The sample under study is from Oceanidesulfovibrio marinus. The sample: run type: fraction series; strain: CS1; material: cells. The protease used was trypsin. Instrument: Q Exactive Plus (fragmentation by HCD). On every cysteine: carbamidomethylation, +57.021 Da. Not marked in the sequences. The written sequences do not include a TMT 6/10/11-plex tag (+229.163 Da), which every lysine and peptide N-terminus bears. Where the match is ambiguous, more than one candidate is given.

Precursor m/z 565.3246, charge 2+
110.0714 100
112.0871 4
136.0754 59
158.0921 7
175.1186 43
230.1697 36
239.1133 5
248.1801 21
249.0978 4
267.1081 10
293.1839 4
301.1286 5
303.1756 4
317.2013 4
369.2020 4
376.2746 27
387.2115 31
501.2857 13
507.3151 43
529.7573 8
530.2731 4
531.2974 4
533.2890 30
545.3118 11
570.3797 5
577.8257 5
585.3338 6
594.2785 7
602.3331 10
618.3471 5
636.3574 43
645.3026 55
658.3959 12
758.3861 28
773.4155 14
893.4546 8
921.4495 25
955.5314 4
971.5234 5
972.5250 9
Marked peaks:
175.12 → y(1)
585.33 → y(5)
317.20 → b(1)
545.31 → b(3)
658.40 → b(4)
955.53 → b(7)
158.09 → y(1)-NH3
112.09 → imm R-NH3
230.17 → whole tag
Candidate sequences:
- SVELPAQ(deam)R | about even, 50%
- something unlisted | about even, 50%
Observed mass: 1128.635 Da